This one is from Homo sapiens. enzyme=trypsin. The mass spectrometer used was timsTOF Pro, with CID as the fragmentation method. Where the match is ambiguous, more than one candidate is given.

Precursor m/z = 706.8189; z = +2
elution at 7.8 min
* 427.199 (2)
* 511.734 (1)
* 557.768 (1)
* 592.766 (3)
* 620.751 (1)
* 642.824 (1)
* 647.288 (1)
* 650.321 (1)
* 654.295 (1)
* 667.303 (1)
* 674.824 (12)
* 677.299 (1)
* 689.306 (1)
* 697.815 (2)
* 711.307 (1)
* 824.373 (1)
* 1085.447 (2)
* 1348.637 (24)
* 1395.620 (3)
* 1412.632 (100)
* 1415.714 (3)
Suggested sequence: DIVNM[Oxidation]LM[Oxidation]HHDR, probability 90%
Modified residues: oxidation on M5 and oxidation on M7 | Calculated mass: 1411.6337 Da | Precursor error: -7.4 ppm | Matched intensity: 67% | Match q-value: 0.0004 | Observed mass: 1411.623 Da
Ion assignments: 427.199 = y3, 592.766 = y9^2+, 647.288 = y5-64, 697.815 = precursor-18^2+, 824.373 = y6, 1085.447 = y8, 1412.632 = precursor